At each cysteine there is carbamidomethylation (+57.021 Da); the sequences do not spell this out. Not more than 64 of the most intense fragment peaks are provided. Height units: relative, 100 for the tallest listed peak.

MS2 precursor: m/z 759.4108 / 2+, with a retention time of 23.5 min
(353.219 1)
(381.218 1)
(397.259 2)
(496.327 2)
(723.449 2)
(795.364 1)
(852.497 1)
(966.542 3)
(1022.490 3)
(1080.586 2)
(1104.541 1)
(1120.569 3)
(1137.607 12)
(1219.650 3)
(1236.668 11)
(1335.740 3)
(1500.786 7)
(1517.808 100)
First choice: [Gln->pyro-Glu]-QAVVGNNENLVIHK [99%]
Modified residues: cyclisation to pyroglutamate on the N-terminus | Calculated mass: 1516.7998 Da | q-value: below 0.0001 | Neutral mass: 1516.807 Da
Ion assignments: 1517.808 parent; 1137.607 y10; 1236.668 y11; 1120.569 y10-NH3; 1335.740 y12; 1219.650 y11-NH3; 966.542 y8; 1022.490 b10; 1080.586 y9; 397.259 y3; 496.327 y4; 723.449 y6; 795.364 b8; 381.218 b4; 852.497 y7; 353.219 a4; 1104.541 b11-NH3

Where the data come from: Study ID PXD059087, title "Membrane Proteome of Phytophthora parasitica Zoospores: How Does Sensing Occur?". In terms of species, the sample is from Phytophthora nicotianae. Sample conditions: material: zoospore flagella membrane fraction; time: zoospore stage; medium: V8 liquid medium, then 2% water agar for 7 days, zoospores released in water; extract: membrane-enriched (Mem-PER), SDS-PAGE gel band in-gel tryptic digest. The digesting enzyme was trypsin. These spectra were measured on timsTOF Pro.